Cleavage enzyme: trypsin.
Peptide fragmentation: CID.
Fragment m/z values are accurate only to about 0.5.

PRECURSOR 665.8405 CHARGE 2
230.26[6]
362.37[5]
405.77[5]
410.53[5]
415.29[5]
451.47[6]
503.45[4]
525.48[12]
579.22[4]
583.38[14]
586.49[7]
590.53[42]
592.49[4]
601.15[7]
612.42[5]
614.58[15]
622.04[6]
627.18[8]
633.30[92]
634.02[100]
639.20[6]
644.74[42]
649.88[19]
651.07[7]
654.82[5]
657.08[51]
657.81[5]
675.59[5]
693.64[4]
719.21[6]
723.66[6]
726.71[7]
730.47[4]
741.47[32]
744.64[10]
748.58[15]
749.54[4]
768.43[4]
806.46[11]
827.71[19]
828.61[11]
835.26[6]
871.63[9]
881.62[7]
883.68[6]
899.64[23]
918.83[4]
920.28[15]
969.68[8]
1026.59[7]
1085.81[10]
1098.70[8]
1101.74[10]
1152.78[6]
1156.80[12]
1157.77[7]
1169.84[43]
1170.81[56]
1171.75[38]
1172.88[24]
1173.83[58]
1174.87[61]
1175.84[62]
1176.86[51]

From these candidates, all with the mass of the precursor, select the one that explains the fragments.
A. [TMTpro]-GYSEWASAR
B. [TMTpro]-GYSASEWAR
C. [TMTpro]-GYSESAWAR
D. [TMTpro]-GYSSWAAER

Answer C: [TMTpro]-GYSESAWAR. b and y ions matched: 10 for A, 9 for B, 13 for C and 7 for D.

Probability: 99%
Assigned peaks: prec-H2O++ (657.08) | y5+ (590.53) | b4+ (741.47) | b6+ (899.64) | b2+ (525.48) | b8+ (1156.80) | y7+ (806.46) | b7+ (1085.81) | a6+ (871.63) | y8+ (969.68) | b8+ M+1 (1157.77) | b6-H2O+ (881.62) | b4-H2O+ (723.66) | b3+ (612.42) | b1+ (362.37) | y3-NH3+ (415.29) | y4+ (503.45)